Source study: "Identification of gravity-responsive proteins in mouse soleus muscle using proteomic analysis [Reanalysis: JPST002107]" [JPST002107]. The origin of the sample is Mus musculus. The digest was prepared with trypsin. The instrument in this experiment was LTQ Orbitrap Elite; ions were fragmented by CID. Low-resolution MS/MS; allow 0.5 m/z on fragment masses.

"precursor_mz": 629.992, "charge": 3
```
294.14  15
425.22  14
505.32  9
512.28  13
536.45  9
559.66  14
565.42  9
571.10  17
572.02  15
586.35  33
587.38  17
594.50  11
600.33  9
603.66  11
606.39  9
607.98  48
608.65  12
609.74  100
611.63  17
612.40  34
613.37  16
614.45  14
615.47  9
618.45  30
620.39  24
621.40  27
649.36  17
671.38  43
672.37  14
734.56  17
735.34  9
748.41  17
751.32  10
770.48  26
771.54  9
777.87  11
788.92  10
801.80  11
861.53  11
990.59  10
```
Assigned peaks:
* 609.74 = y(10)++
* 671.38 = b(6)
* 770.48 = b(7)
* 620.39 = b(11)++
* 611.63 = b(11)-H2O++
* 734.56 = b(13)++
* 748.41 = y(6)
* 571.10 = b(10)++
* 649.36 = y(5)
* 672.37 = b(6) isotope
* 861.53 = y(7)
* 990.59 = y(8)
* 505.32 = b(9)-H2O++
* 536.45 = y(4)
* 771.54 = b(7) isotope
Top hit: NRTPSDVKELVLDNC[+57.0215]K (99%)
Modifications: carbamidomethylation on C15; Chemical formula: C78H134N24O28S; Calculated monoisotopic mass: 1886.9520 Da; Backbone bonds with an ion: 8 of 15; From protein: Acidic leucine-rich nuclear phosphoprotein 32 family member A (Anp32a, O35381); Measured neutral mass: 1886.954 Da; Residues the ladder does not order: N1-D6, N14-K16